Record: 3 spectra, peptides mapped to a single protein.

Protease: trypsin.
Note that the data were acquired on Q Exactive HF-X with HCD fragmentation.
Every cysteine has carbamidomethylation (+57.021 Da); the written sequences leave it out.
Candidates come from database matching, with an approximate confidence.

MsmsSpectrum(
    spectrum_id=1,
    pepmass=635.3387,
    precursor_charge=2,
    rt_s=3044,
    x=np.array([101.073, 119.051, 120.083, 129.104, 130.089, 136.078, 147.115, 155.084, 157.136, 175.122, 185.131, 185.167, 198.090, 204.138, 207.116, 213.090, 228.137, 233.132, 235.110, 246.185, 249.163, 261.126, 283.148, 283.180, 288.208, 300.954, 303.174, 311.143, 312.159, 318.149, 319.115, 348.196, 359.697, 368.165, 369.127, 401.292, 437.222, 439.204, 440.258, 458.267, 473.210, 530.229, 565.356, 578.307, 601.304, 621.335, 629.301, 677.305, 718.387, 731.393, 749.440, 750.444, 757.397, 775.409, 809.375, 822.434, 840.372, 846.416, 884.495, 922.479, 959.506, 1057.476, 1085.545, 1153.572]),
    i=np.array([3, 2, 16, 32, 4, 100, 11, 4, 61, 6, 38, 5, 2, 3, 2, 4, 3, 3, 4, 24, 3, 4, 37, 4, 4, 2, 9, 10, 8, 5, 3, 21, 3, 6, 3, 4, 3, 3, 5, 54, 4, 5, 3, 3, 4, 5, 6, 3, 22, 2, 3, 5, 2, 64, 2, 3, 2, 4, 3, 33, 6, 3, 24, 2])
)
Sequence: AIYFGPYPDVK
Probability correct: 0.99
Identified fragments:
  136.078 imm(Y)
  775.409 y7
  157.136 a2
  458.267 y4
  185.131 b2
  283.148 internal-YF-CO
  922.479 y8
  129.104 y1-H2O
  1085.545 y9
  246.185 y2
  718.387 y6
  348.196 b3
  120.083 imm(F)
  147.115 y1
  311.143 internal-YF
  312.159 internal-PDV
  368.165 internal-YFG
  621.335 y5
  440.258 y4-H2O
  318.149 internal-GPY
  473.210 internal-PYPD
  261.126 internal-PY
  130.089 y1-NH3
  213.090 internal-PD
  155.084 internal-GP
  233.132 internal-PY-CO
  359.697 y6^2
  757.397 y7-H2O

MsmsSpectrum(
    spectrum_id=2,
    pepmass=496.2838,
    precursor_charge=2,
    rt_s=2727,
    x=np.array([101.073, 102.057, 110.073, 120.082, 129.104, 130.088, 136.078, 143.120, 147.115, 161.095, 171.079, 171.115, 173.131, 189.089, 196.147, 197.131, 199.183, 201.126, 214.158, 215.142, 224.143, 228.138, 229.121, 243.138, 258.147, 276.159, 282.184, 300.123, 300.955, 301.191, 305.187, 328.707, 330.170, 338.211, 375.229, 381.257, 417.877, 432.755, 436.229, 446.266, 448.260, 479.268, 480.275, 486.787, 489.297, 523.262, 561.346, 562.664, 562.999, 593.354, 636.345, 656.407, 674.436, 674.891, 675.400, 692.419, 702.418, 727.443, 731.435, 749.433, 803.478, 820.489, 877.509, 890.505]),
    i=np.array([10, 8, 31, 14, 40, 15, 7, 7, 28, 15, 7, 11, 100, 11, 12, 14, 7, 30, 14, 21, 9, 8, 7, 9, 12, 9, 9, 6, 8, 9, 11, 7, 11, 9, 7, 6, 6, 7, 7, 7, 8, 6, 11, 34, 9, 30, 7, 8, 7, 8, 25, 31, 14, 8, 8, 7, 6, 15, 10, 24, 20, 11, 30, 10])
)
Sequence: TSELLFGPK
Probability correct: 0.99
Identified fragments:
  129.104 y1-H2O
  147.115 y1
  803.478 y7
  130.088 y1-NH3
  161.095 a2
  674.436 y6
  120.082 imm(F)
  189.089 b2
  890.505 y8
  301.191 y3
  448.260 y4
  102.057 imm(E)
  171.079 b2-H2O
  561.346 y5
  300.123 b3-H2O
Likely co-fragmented peptide: QLLLSMSAK, 2+, precursor 495.79. Ions: y3 305.187, y4 436.229, y5 523.262, y6 636.345, y7 749.433

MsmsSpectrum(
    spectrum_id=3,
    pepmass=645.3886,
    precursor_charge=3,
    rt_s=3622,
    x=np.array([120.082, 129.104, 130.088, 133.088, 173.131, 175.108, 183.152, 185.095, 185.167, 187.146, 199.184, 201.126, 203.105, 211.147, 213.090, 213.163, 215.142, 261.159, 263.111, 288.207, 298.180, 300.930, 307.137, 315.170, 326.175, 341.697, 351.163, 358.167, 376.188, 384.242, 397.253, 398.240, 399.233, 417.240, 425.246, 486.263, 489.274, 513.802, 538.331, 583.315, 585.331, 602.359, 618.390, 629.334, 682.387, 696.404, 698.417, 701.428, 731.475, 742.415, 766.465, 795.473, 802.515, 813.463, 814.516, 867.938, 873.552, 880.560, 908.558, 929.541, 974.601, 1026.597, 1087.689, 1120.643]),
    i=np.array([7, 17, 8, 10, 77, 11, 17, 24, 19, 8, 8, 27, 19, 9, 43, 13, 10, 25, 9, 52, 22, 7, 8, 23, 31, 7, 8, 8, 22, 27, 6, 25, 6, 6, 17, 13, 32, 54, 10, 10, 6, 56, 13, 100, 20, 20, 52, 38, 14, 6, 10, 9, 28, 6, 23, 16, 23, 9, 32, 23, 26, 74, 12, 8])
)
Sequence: VLKDELPLPDLVLIDGGK
Probability correct: 0.99
Identified fragments:
  1026.597 y10
  602.359 y6
  513.802 y10^2
  698.417 b6
  701.428 y7
  908.558 b8
  489.274 y5
  326.175 internal-LPD
  398.240 b7^2
  261.159 y3
  814.516 y8
  929.541 y9
  376.188 y4
  185.167 a2
  425.246 internal-PDLV
  129.104 y1-H2O
  213.163 b2
  486.263 internal-LKDE
  538.331 internal-PDLVL
  880.560 a8
  795.473 b7
  358.167 internal-DEL
  1120.643 b10
  130.088 y1-NH3
  585.331 b5
Likely co-fragmented peptide: TTLTAAITSVLAK, 2+, precursor 645.40. Ions: b2 203.105, b4 417.240, y6 618.390, y7 731.475, y8 802.515, y9 873.552, y10 974.601, y11 1087.689

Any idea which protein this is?
UvrABC system protein C (uvrC, A0A2R8A1T7, Carnobacterium divergens).

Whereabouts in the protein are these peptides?
AIYFGPYPDVK (123-133), VLKDELPLPDLVLIDGGK (439-456), TSELLFGPK (487-495).

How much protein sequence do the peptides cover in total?
38 of the 592 residues, or 6%.